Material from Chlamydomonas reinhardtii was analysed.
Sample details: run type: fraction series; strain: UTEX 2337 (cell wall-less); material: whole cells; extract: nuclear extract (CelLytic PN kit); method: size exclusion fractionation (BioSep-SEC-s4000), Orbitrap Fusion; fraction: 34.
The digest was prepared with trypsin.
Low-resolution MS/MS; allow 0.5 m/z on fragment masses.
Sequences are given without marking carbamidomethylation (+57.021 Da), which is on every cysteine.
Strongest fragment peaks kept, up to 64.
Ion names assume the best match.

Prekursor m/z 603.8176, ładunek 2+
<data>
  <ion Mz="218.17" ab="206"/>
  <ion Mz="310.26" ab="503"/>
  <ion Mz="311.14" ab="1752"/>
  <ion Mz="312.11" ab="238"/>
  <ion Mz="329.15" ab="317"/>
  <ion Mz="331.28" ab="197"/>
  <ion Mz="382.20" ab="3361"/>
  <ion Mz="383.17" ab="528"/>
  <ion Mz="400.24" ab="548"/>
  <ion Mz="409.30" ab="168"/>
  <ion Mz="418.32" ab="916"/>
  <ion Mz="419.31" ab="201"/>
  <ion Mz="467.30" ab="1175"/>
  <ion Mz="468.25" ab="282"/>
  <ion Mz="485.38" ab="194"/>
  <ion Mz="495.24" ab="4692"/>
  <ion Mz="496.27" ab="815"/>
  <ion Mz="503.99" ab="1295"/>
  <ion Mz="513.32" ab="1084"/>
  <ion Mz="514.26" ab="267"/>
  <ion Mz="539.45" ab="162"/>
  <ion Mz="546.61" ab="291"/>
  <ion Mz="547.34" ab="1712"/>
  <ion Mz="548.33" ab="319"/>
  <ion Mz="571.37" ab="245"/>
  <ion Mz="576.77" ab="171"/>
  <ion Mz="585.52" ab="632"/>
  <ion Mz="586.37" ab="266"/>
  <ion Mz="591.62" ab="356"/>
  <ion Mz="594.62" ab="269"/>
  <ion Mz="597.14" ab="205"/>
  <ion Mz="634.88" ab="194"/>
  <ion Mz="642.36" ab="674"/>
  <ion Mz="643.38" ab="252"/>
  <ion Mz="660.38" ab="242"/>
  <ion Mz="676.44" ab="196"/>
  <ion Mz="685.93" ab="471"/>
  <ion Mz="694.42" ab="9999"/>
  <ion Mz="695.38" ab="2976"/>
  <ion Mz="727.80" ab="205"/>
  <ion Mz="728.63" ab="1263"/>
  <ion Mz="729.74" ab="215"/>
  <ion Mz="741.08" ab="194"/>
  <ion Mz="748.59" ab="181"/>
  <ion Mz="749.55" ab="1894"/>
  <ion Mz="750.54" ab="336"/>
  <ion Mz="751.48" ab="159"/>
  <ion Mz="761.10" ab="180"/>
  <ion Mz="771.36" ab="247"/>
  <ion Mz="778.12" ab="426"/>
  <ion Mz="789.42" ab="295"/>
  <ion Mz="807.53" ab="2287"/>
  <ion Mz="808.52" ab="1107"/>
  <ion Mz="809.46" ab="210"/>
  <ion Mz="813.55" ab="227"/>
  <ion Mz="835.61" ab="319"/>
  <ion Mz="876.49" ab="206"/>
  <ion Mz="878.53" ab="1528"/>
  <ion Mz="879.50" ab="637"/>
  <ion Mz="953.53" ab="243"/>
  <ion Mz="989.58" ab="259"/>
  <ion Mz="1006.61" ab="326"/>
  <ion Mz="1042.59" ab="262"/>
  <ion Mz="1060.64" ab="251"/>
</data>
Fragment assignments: y6 = 694.42; b5-H2O = 495.24; b4-H2O = 382.20; y6+i = 695.38; y7 = 807.53; b3-H2O = 311.14; y5 = 547.34; y8 = 878.53; y9²⁺ = 503.99; y7+i = 808.52; b5 = 513.32; y4 = 418.32; b6-H2O = 642.36; y8+i = 879.50; b4 = 400.24; y9 = 1006.61; y5+i = 548.33; b3 = 329.15; b7 = 789.42; b5+i = 514.26; b10-H2O = 1042.59; b7-H2O = 771.36; b6 = 660.38; y2 = 218.17; b8 = 876.49; y4+i = 419.31; y3 = 331.28; y6-H2O = 676.44
Call: EAQAIFESLAK (near certain, 99%)
Modifications: none
Elemental formula: C54H87N13O18
Precursor mass error: -7.1 ppm
Backbone bonds with an ion: 8 of 10
Residues whose order the peaks leave open: E1-A2, A10-K11